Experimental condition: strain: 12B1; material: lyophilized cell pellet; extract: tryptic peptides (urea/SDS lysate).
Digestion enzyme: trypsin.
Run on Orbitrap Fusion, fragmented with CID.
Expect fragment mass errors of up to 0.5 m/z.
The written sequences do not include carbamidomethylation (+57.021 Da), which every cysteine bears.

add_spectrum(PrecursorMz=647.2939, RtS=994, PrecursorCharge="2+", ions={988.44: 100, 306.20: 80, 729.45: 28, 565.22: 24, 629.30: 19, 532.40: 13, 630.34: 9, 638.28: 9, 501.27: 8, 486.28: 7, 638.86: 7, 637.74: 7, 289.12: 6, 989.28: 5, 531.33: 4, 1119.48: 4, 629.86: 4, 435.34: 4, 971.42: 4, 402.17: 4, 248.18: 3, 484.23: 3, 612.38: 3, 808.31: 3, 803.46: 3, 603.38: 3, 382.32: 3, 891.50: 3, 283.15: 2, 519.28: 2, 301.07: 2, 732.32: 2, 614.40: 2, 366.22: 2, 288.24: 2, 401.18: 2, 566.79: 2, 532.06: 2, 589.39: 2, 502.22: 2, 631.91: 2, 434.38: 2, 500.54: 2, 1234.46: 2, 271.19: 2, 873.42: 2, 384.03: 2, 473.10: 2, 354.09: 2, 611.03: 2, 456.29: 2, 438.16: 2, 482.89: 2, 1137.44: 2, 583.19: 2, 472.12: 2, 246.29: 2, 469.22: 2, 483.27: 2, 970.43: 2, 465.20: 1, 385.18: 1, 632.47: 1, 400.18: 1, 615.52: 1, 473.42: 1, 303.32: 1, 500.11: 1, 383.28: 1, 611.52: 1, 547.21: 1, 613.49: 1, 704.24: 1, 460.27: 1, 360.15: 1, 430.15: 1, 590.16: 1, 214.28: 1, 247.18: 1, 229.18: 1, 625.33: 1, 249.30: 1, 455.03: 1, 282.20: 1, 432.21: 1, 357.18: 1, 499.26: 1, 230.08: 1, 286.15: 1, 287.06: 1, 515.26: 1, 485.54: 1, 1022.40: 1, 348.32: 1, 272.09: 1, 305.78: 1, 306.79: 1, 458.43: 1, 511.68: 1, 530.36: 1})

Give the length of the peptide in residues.
The peptide has 11 residues.

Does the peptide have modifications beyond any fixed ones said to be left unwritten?
No modification to report.

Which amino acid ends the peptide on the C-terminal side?
The residue is arginine (R).

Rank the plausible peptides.
RTVEQDGSDMR
Posterior probability: 99%

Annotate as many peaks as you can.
[(283.15, "y5++"), (288.24, "y2-H2O+"), (289.12, "y2-NH3+"), (306.20, "y2+"), (486.28, "b4+"), (565.22, "y5+"), (614.40, "b5+"), (638.28, "p-H2O++"), (729.45, "b6+"), (808.31, "y7+"), (971.42, "b9-NH3+"), (988.44, "b9+"), (989.28, "b9+ iso1")]

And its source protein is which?
methionine adenosyltransferase (AB1Y20_005107, A0AB34J5M7), residues 223 to 233.

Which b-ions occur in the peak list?
b4, b5, b6 and b9.

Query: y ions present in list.
y2, y5 and y7.